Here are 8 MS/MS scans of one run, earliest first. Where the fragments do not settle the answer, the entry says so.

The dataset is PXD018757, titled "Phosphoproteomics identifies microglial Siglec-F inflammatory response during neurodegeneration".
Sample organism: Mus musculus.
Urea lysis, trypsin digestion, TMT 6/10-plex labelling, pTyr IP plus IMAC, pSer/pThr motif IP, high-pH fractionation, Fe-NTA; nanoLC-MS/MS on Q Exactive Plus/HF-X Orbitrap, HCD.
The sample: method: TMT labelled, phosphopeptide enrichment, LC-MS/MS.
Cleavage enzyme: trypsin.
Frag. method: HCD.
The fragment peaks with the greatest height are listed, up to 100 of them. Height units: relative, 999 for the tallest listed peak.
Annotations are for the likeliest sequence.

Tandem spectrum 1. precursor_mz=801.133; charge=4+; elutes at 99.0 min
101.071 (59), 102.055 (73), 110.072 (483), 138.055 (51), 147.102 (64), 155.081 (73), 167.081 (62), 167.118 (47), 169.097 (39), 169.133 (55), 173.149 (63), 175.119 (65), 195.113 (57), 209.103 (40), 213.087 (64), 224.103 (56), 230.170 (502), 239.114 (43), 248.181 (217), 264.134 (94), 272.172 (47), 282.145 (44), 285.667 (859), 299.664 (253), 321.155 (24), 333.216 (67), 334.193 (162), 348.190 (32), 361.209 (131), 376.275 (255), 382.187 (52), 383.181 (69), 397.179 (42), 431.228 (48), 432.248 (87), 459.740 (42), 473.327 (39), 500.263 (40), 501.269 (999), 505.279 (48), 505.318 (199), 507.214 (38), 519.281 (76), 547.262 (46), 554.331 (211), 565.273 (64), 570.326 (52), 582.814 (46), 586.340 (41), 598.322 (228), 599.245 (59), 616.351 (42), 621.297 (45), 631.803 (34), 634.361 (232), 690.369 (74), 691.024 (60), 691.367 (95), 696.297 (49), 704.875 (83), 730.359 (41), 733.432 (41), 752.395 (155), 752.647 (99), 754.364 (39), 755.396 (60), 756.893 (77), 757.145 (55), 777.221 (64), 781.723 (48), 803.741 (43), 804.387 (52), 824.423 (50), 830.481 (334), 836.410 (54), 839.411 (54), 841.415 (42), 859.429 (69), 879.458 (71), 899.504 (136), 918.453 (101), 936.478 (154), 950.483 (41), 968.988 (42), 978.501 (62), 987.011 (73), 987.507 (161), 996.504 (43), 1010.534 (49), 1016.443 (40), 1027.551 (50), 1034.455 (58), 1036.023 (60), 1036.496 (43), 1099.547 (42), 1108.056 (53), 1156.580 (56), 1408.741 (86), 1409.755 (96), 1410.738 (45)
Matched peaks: 101.07 -> imm Q | 102.06 -> imm E | 110.07 -> imm H | 155.08 -> internal GP | 167.12 -> internal PP-CO | 195.11 -> internal PP | 209.10 -> internal AH | 230.17 -> tag ion | 239.11 -> internal HT | 264.13 -> internal PPS-H2O | 282.15 -> internal PPS | 333.22 -> a(1) | 361.21 -> b(1) | 376.28 -> y(1) | 382.19 -> internal PFH | 432.25 -> b(2) | 501.27 -> b(3)-H3PO4 | 505.32 -> y(2) | 565.27 -> internal PSAAHT | 582.81 -> y(8)-H3PO4 2+ | 598.32 -> b(4)-H3PO4 | 599.25 -> b(3) | 616.35 -> y(3)-H2O | 631.80 -> y(8) 2+ | 634.36 -> y(3) | 696.30 -> b(4) | 704.88 -> y(10)-H3PO4 2+ | 733.43 -> y(4) | 755.40 -> y(11)-H3PO4 2+ | 804.39 -> y(11) 2+ | 830.48 -> y(5) | 879.46 -> b(7)-H3PO4 | 899.50 -> y(6)-H3PO4 | 936.48 -> b(8)-H3PO4 | 987.01 -> y(16)-H3PO4 2+ | 987.51 -> y(16)-H3PO4 2+ isotope | 1016.44 -> b(8)-H2O | 1034.46 -> b(8) | 1408.74 -> y(10)-H3PO4 | 1409.76 -> y(10)-H3PO4 isotope
Putative IDs: {"[+229.1629]-MAS[+79.9663]PPPSGPPSAAHTPFHQS[+79.9663]PVEEK[+229.1629]": "confident"}

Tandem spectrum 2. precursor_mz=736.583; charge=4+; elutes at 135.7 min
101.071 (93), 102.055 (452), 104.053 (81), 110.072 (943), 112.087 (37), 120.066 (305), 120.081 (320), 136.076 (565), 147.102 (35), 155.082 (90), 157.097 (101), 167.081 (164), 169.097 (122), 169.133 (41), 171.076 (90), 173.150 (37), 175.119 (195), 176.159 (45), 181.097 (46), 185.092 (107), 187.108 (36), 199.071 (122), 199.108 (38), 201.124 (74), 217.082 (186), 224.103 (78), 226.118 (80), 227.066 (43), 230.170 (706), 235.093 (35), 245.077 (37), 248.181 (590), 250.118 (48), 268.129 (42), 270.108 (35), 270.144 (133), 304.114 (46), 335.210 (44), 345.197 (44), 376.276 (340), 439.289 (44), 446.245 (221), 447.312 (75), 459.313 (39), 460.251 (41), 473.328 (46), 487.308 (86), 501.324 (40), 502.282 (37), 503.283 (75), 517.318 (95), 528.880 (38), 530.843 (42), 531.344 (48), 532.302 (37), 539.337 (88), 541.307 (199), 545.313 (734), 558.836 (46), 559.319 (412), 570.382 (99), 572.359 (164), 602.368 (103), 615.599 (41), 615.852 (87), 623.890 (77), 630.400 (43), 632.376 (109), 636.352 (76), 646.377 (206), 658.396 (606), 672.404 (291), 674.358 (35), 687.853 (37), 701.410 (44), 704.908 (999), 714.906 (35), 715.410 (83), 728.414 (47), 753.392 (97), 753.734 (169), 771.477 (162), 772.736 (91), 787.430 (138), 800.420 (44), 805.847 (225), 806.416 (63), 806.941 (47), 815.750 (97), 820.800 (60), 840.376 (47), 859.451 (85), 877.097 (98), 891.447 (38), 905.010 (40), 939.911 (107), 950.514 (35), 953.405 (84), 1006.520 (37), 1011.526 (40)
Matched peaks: 102.06 -> imm E | 110.07 -> imm H | 112.09 -> imm R-NH3 | 175.12 -> y(1) | 230.17 -> tag ion | 345.20 -> b(1) | 446.25 -> b(2) | 517.32 -> a(3) | 541.31 -> y(5)-H2O | 545.31 -> b(3) | 559.32 -> y(5) | 630.40 -> a(4) | 658.40 -> b(4) | 672.40 -> y(6) | 771.48 -> b(5) | 787.43 -> y(7) | 840.38 -> y(15)-H3PO4 2+ | 1011.53 -> y(9)
Putative IDs: {"[+229.1629]-DTVIIVS[+79.9663]EPS[+79.9663]EDEESHDLPSVTR": "likely", "[+229.1629]-DTVIIVS[+79.9663]EPSEDEES[+79.9663]HDLPSVTR": "unlikely"}

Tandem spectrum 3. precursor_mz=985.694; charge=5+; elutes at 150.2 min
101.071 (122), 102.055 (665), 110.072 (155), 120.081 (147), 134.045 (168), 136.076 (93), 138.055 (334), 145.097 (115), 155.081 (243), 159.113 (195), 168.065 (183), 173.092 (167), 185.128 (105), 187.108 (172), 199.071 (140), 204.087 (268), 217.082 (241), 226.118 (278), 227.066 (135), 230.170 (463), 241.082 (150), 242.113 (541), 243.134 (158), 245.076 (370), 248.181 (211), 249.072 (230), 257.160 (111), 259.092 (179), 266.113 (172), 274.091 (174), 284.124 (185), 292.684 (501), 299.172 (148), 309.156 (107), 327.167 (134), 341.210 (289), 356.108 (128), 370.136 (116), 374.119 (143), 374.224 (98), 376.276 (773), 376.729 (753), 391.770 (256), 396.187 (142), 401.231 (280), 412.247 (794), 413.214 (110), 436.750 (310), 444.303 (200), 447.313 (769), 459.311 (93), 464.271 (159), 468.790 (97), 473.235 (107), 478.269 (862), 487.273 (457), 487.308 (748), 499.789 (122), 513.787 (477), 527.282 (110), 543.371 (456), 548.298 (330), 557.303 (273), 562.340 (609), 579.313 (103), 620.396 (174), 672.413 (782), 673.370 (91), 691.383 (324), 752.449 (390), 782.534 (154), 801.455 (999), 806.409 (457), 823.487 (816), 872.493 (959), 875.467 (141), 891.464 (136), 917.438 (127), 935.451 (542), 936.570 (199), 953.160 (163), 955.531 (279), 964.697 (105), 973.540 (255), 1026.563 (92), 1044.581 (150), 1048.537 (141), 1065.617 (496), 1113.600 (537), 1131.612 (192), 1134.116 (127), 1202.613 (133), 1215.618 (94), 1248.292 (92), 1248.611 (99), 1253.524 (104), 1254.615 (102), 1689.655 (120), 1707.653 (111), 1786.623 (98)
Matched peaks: no ion series assigned
Putative IDs: unknown

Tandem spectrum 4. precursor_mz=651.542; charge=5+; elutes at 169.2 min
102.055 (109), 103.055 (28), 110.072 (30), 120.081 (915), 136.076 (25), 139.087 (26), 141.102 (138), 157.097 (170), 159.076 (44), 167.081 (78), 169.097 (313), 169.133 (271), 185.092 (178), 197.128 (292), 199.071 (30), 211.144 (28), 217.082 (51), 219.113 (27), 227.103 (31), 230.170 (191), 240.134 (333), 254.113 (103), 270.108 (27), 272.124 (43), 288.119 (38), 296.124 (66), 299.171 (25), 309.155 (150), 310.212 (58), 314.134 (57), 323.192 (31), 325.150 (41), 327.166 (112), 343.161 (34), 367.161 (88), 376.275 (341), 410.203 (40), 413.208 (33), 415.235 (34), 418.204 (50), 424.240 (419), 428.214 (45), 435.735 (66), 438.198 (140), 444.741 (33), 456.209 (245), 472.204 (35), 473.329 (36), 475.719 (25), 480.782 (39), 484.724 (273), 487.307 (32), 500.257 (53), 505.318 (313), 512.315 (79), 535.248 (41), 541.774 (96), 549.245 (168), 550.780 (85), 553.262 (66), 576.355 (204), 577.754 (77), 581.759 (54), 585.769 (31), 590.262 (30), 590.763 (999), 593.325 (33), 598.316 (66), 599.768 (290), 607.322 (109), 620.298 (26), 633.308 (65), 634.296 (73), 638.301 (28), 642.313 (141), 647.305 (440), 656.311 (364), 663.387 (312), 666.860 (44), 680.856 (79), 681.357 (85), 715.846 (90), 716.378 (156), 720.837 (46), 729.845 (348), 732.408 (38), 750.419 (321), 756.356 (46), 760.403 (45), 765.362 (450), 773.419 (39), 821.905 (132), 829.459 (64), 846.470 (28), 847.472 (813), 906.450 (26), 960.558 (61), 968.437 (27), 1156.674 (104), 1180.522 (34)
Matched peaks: 102.06 -> imm E | 120.08 -> imm F | 141.10 -> internal PA-CO | 157.10 -> internal PS-CO | 159.08 -> internal AS | 167.08 -> internal PS-H2O | 169.10 -> internal PA | 169.13 -> internal PV-CO | 185.09 -> internal PS | 197.13 -> internal PV | 199.07 -> internal SE-H2O | 211.14 -> internal LP | 217.08 -> internal SE | 219.11 -> internal FA | 227.10 -> internal EP | 230.17 -> tag ion | 240.13 -> internal PAA | 254.11 -> internal PSS-H2O | 270.11 -> internal ASE-H2O | 272.12 -> internal PSS | 288.12 -> internal ASE | 296.12 -> internal SEP-H2O | 310.21 -> internal PVI | 314.13 -> internal SEP | 323.19 -> y(4)-H2O 2+ | 327.17 -> internal PAAS | 343.16 -> internal PSSA | 376.28 -> y(1) | 415.24 -> y(6)-H2O 2+ | 418.20 -> b(6)-H2O 2+ | 424.24 -> y(6) 2+ | 435.74 -> b(7)-H3PO4 2+ | 456.21 -> internal PAASE | 472.20 -> internal PSSAE | 475.72 -> b(7)-H2O 2+ | 480.78 -> y(7) 2+ | 484.72 -> b(7) 2+ | 487.31 -> y(2)-H2O | 500.26 -> b(8)-H3PO4 2+ | 505.32 -> y(2) | 512.32 -> b(3)-H2O | 549.25 -> b(8) 2+ | 550.78 -> b(9)-H3PO4 2+ | 553.26 -> internal PAASEP | 576.36 -> y(3) | 590.76 -> b(9)-H2O 2+ | 599.77 -> b(9) 2+ | 607.32 -> b(10)-H3PO4 2+ | 647.31 -> b(10)-H2O 2+ | 656.31 -> b(10) 2+ | 663.39 -> y(4) | 680.86 -> b(11)-H3PO4 2+ | 681.36 -> b(11)-H3PO4 2+ isotope | 716.38 -> b(12)-H3PO4 2+ | 720.84 -> b(11)-H2O 2+ | 729.85 -> b(11) 2+ | 732.41 -> y(5)-H2O | 750.42 -> y(5) | 756.36 -> b(12)-H2O 2+ | 765.36 -> b(12) 2+ | 821.91 -> b(13) 2+ | 829.46 -> y(6)-H2O | 847.47 -> y(6) | 960.56 -> y(7) | 968.44 -> b(7) | 1156.67 -> y(9) | 1180.52 -> b(9)-H2O
Putative IDs: {"[+229.1629]-RGSGS[+79.9663]VDETLFALPAASEPVIPSSAEK[+229.1629]": "likely", "[+229.1629]-RGS[+79.9663]GSVDETLFALPAASEPVIPSSAEK[+229.1629]": "unlikely"}

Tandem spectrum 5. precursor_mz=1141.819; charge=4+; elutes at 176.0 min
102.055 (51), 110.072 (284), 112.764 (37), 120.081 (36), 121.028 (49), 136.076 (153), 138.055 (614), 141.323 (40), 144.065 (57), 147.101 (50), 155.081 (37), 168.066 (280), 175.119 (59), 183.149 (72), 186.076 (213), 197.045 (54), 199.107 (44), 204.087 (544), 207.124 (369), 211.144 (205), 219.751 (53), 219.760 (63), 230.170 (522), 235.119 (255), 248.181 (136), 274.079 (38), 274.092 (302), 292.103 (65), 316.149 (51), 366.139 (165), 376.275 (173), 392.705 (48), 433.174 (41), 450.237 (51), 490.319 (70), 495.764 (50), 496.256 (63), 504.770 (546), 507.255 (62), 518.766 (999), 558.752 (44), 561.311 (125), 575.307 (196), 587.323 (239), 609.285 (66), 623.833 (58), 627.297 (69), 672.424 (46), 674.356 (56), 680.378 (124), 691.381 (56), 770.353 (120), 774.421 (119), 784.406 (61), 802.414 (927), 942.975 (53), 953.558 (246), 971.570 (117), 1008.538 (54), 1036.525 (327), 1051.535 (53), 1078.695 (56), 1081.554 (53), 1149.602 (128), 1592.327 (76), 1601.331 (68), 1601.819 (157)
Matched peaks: 102.06 -> imm E | 110.07 -> imm H | 230.17 -> tag ion | 376.28 -> y(1) | 490.32 -> y(2) | 518.77 -> b(7) 2+ | 575.31 -> b(8) 2+ | 587.32 -> b(3) | 623.83 -> b(9) 2+ | 672.42 -> y(4)-H3PO4 | 674.36 -> b(4) | 680.38 -> b(10) 2+ | 774.42 -> a(5) | 784.41 -> b(5)-H2O | 802.41 -> b(5) | 953.56 -> y(7)-H3PO4 | 1036.53 -> b(7) | 1051.54 -> y(7) | 1149.60 -> b(8)
Putative IDs: {"[+229.1629]-IEDSQPHIPLIDDTDLEEDAALK[+229.1629]QNSS[+79.9663]PPSS[+79.9663]LNK[+229.1629]": "possible", "[+229.1629]-IEDSQPHIPLIDDTDLEEDAALK[+229.1629]QNS[+79.9663]SPPSS[+79.9663]LNK[+229.1629]": "unlikely", "[+229.1629]-IEDSQPHIPLIDDT[+79.9663]DLEEDAALK[+229.1629]QNSSPPSS[+79.9663]LNK[+229.1629]": "unlikely", "[+229.1629]-IEDSQPHIPLIDDTDLEEDAALK[+229.1629]QNSS[+79.9663]PPS[+79.9663]SLNK[+229.1629]": "unlikely"}

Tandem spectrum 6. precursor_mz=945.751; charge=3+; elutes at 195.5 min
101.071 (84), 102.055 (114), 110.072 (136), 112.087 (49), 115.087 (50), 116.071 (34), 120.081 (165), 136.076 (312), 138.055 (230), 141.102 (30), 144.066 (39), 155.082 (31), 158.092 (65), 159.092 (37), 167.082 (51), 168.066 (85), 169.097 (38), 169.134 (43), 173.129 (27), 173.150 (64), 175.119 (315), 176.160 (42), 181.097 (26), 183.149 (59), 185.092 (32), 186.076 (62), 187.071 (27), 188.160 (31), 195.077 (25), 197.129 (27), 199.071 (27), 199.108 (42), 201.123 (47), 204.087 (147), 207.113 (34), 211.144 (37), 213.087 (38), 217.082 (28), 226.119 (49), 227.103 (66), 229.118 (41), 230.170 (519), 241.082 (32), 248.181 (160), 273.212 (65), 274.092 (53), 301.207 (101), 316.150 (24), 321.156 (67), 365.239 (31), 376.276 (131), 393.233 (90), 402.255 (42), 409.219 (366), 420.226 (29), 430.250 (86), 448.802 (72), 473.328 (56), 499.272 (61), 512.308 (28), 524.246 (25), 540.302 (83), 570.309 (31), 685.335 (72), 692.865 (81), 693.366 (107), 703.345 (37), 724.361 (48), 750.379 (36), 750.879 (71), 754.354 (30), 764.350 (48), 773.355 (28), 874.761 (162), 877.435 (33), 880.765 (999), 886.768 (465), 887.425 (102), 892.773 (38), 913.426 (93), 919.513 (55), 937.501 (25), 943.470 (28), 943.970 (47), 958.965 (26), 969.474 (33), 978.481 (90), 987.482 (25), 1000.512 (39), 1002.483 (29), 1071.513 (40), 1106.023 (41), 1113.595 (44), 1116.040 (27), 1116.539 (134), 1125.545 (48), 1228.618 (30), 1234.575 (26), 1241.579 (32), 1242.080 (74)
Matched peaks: 102.06 -> imm E | 112.09 -> imm R-NH3 | 136.08 -> imm Y | 158.09 -> y(1)-NH3 | 175.12 -> y(1) | 230.17 -> tag ion | 273.21 -> a(1) | 301.21 -> b(1) | 316.15 -> internal SID | 321.16 -> y(2)-NH3 | 402.26 -> a(2) | 409.22 -> y(3) | 430.25 -> b(2) | 499.27 -> b(3)-H3PO4 | 524.25 -> y(4) | 570.31 -> b(4)-H3PO4 | 685.34 -> b(5)-H3PO4 | 692.87 -> y(11) 2+ | 693.37 -> y(11) 2+ isotope | 724.36 -> y(6) | 750.38 -> y(12) 2+ | 887.43 -> y(7) | 943.47 -> y(16) 2+ | 943.97 -> y(16) 2+ isotope | 1000.51 -> y(8) | 1113.60 -> y(9) | 1228.62 -> y(10)
Putative IDs: {"[+229.1629]-AES[+79.9663]ADS[+79.9663]LGSEDRDLLYSIDAYR": "probable", "[+229.1629]-AESADS[+79.9663]LGS[+79.9663]EDRDLLYSIDAYR": "unlikely", "[+229.1629]-AES[+79.9663]ADSLGS[+79.9663]EDRDLLYSIDAYR": "unlikely"}

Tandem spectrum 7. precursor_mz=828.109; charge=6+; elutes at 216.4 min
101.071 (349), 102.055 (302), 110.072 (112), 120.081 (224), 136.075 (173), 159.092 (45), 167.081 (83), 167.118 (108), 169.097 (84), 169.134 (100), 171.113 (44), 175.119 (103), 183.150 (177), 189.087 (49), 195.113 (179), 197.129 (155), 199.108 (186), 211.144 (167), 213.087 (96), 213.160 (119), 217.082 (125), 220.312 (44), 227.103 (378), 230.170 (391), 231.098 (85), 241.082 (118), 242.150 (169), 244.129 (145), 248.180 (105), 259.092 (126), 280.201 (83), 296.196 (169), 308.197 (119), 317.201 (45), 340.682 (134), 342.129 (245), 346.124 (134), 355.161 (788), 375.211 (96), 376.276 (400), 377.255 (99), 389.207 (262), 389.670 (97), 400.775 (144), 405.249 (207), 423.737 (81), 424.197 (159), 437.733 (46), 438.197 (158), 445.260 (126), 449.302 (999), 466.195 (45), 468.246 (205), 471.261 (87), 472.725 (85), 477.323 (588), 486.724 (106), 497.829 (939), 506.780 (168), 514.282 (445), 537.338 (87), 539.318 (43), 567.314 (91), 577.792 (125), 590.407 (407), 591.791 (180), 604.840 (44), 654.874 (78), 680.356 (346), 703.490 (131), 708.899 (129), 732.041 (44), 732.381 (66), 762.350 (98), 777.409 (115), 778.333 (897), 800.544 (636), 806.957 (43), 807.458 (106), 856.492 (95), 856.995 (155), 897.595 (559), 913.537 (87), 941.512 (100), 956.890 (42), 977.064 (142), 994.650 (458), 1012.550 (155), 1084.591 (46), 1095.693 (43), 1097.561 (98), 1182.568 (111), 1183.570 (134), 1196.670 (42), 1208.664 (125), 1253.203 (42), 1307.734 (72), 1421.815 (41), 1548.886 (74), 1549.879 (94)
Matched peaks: 101.07 -> imm Q | 102.06 -> imm E | 230.17 -> tag ion | 296.20 -> internal PVV | 308.20 -> internal PPL | 317.20 -> b(1) | 342.13 -> internal PED | 346.12 -> internal SEE | 355.16 -> internal QPE | 376.28 -> y(1) | 400.78 -> y(5) 2+ | 405.25 -> internal PPPL | 445.26 -> b(2) | 449.30 -> y(6) 2+ | 468.25 -> internal LQPE | 477.32 -> y(2) | 497.83 -> y(7) 2+ | 514.28 -> b(3)-H3PO4 | 537.34 -> internal PVVLQ | 567.31 -> internal PEQIV | 590.41 -> y(3) | 703.49 -> y(4) | 778.33 -> b(5)-H3PO4 | 800.54 -> y(5) | 897.60 -> y(6) | 941.51 -> internal PEDLEK[+229.1629] | 994.65 -> y(7) | 1095.69 -> y(8) | 1097.56 -> b(16)-H3PO4 2+ | 1182.57 -> b(9)-H3PO4 | 1183.57 -> b(9)-H3PO4 isotope
Putative IDs: {"[+229.1629]-SQS[+79.9663]PS[+79.9663]PPPLPEDLEK[+229.1629]APVVLQPEQIVSEEETPPPLLTK[+229.1629]": "probable"}

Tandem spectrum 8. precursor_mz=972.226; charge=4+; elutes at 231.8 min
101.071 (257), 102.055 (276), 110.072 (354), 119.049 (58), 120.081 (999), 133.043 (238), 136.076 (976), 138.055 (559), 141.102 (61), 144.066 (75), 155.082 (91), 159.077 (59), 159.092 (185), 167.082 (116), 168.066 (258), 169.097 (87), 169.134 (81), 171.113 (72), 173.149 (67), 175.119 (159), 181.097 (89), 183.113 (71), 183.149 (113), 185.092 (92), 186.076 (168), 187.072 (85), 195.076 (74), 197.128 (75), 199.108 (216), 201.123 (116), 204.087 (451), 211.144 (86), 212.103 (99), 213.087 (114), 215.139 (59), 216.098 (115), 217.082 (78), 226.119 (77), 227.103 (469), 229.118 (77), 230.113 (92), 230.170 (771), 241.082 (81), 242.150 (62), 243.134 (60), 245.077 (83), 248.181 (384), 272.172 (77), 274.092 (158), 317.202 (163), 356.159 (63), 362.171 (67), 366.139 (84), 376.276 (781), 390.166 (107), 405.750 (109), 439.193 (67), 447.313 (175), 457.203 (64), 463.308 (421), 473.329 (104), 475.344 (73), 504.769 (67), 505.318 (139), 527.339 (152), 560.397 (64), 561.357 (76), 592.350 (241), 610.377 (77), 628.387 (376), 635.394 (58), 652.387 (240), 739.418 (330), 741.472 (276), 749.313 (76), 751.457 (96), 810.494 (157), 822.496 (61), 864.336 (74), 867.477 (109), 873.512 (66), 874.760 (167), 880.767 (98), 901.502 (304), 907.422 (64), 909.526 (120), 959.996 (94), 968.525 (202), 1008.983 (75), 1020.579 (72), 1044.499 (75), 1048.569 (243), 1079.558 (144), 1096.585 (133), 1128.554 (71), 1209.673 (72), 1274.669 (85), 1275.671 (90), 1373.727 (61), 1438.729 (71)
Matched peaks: 101.07 -> imm Q | 102.06 -> imm E | 120.08 -> imm F | 133.04 -> imm C(cam) | 136.08 -> imm Y | 230.17 -> tag ion | 317.20 -> b(1) | 356.16 -> internal PGSN | 376.28 -> y(1) | 390.17 -> internal PEY | 457.20 -> internal PGSNT | 463.31 -> y(2) | 527.34 -> b(3) | 592.35 -> y(3) | 610.38 -> b(4)-H2O | 628.39 -> b(4) | 739.42 -> y(4) | 741.47 -> b(5) | 867.48 -> y(5) | 873.51 -> a(6) | 901.50 -> b(6) | 968.53 -> y(6) | 1020.58 -> a(7) | 1048.57 -> b(7) | 1079.56 -> y(7)-NH3 | 1096.59 -> y(7) | 1209.67 -> y(8) | 1274.67 -> b(9) | 1275.67 -> b(9) isotope
Putative IDs: {"[+229.1629]-SPLTIC[+57.0215]FPEYPGSNTYEDAAAYIQTQFESK[+229.1629]": "confident"}